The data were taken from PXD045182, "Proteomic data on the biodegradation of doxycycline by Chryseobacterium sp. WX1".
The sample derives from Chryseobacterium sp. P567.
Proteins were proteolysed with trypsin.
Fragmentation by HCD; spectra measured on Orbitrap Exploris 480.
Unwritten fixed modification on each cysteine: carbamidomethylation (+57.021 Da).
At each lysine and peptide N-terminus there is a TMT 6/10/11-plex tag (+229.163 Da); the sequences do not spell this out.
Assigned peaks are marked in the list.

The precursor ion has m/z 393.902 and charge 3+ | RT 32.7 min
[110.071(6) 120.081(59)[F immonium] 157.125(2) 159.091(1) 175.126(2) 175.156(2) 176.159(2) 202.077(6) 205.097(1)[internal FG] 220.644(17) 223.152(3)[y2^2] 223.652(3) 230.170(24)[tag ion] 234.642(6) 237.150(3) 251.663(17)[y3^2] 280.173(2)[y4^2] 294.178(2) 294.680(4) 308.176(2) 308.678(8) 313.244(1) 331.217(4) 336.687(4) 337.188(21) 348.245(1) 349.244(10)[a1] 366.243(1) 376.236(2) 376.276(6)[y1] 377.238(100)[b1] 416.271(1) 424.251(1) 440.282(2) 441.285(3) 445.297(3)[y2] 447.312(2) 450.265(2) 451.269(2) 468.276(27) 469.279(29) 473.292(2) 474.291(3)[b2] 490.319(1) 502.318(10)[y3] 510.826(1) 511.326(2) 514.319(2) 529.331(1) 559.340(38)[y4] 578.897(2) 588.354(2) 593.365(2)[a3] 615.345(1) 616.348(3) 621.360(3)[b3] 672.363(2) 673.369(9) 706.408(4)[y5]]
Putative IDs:
#1 FPFGGS[-18.0106]K (confidence 0.90)
Modifications: dehydration on S6; Formula: C52[13C]8H88N10[15N]2O12; Theoretical neutral mass: 1178.6854 Da; Bond coverage: 6 of 6; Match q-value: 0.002; Measured neutral mass: 1178.684 Da; Order not fixed by the main ion series: none